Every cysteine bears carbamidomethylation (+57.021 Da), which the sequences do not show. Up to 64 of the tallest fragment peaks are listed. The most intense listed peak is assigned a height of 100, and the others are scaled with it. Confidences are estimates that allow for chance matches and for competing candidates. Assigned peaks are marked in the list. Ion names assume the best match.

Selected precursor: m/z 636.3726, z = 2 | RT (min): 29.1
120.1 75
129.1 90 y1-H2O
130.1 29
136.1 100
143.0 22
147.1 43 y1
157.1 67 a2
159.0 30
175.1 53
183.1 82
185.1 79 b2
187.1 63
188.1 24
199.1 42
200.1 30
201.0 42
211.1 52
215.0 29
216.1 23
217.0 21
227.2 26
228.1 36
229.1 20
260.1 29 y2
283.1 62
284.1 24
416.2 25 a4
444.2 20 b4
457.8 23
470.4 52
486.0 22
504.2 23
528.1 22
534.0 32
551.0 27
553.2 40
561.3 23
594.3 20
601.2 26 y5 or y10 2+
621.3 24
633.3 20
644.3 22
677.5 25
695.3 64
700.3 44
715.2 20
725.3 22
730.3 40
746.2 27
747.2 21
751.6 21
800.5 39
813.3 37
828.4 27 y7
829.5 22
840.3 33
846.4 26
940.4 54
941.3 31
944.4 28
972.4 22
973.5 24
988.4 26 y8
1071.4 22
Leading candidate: ALVCNLDLILK [probable]
Modified residues: only the fixed ones; Calculated mass: 1270.7319 Da; Backbone bonds with an ion: 5 of 10; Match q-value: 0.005; Order taken from the database: A1-L2, N5-I9

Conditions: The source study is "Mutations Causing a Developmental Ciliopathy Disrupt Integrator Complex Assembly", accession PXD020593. Organisms in this study: Drosophila melanogaster and Homo sapiens. Conditions of this sample: strain: S2. Protease used: trypsin. The peptides were measured on Orbitrap Fusion. Low-resolution MS/MS; allow 0.5 m/z on fragment masses.